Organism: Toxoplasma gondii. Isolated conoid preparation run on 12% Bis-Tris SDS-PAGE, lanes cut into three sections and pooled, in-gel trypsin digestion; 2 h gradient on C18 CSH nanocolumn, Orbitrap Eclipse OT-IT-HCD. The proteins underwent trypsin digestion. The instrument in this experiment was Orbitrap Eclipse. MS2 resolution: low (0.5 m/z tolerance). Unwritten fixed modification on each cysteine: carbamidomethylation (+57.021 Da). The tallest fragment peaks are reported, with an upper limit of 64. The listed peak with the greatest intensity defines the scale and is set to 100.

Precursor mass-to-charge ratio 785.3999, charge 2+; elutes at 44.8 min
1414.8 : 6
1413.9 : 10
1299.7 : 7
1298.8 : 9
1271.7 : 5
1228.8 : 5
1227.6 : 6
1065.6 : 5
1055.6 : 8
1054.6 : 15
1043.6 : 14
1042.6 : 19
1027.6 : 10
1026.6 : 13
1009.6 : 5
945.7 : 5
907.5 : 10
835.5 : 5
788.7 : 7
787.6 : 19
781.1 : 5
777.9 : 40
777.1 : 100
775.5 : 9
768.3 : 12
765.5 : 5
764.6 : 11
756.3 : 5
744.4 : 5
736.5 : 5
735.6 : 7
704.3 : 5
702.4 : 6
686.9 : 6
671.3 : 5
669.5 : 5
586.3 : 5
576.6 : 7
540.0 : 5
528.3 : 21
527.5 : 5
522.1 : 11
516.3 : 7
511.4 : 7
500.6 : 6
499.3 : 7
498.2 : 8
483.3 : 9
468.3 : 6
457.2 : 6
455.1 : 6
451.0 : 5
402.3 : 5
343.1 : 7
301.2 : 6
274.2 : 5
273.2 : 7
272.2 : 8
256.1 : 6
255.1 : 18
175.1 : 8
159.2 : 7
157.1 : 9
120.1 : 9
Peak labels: 175.1: y1, 272.2: y2, 516.3: y4, 945.7: y8, 1042.6: y9, 522.1: y9++, 1227.6: y12, 1413.9: y14, 343.1: b3, 457.2: b5, 528.3: b6, 907.5: b10, 1054.6: b11, 1298.8: b13, 157.1: y1-H2O, 255.1: y2-NH3, 402.3: y3-NH3, 498.2: y4-H2O, 511.4: b6-NH3, 1026.6: a11, 120.1: Imm-F, 1043.6: y9 13C, 1055.6: b11 13C, 1228.8: y12 13C, 1299.7: b13 13C, 1414.8: y14 13C
Putative peptide: RGEGGAPPGQFPFPR
Certainty: near certain, 99%
Alternatives: none found
Modified residues: none | Molecular formula: C71H104N22O19 | Monoisotopic mass: 1568.7848 Da | Bond coverage: 9 of 14 | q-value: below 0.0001 | Neutral mass: 1568.785 Da | Residues the ladder does not order: G2-E3, P8-Q10, P12-F13